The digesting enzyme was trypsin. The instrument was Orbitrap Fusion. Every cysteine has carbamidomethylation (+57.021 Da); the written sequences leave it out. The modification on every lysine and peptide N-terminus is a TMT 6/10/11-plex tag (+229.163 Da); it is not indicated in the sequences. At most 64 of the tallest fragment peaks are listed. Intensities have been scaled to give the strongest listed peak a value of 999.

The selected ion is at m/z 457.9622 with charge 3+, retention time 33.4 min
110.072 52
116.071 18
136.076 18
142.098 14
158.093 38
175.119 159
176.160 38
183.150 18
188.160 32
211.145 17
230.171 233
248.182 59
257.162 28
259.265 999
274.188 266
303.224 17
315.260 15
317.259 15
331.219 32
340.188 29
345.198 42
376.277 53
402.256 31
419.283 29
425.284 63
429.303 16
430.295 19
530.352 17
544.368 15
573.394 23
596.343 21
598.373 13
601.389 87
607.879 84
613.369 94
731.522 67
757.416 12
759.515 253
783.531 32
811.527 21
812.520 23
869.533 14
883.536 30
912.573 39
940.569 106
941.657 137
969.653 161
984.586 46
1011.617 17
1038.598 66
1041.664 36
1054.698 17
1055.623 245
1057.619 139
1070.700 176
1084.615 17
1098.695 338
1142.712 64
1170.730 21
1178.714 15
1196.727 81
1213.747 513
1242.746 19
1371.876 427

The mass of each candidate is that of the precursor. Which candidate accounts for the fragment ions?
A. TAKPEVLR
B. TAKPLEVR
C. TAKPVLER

The answer is B. For the b and y ions, the match counts are 6 for A, 9 for B and 6 for C.

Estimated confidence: 99%
Interpreted peaks:
175.12 y(1)+
274.19 y(2)+
613.37 y(5)+
1041.66 y(7)+
331.22 b(1)+
402.26 b(2)+
759.52 b(3)+
969.65 b(5)+
1098.70 b(6)+
158.09 y(1)-NH3+
257.16 y(2)-NH3+
596.34 y(5)-NH3+
303.22 a(1)+
731.52 a(3)+
941.66 a(5)+
1070.70 a(6)+
1371.88 prec+
340.19 internal-PLE
230.17 cleaved tag